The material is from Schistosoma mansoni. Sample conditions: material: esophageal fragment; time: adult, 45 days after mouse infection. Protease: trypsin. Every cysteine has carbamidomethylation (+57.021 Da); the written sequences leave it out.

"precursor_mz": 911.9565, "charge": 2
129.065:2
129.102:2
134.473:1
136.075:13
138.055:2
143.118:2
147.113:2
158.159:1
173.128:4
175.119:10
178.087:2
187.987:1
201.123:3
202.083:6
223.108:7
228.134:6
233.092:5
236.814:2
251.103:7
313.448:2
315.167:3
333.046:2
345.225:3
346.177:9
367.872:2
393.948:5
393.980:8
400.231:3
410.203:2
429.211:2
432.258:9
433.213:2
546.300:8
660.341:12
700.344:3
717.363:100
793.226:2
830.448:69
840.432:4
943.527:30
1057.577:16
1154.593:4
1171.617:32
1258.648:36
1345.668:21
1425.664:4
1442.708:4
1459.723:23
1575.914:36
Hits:
- YSLNSSNNLIGNNSGIR [99%]
Mods: none; Molecular formula: C75H123N25O28; Theoretical neutral mass: 1821.8969 Da; Error: +0.8 ppm; Backbone bonds with an ion: 13 of 16; Protein match: VHS-domain-containing protein (A0A5K4FER3); Observed mass: 1821.898 Da
Assignments: 136.08 = imm Y | 173.13 = internal-SL-CO | 175.12 = y1 | 201.12 = internal-SL | 202.08 = internal-NS | 223.11 = a2 | 228.13 = internal-LN | 233.09 = b2-H2O | 251.10 = b2 | 315.17 = internal-SLN | 345.23 = y3 | 346.18 = b3-H2O | 429.21 = internal-SNNL | 432.26 = y4 | 546.30 = y5 | 660.34 = y6 | 717.36 = y7 | 830.45 = y8 | 943.53 = y9 | 1057.58 = y10 | 1154.59 = y11-NH3 | 1171.62 = y11 | 1258.65 = y12 | 1442.71 = y14-NH3 | 1459.72 = y14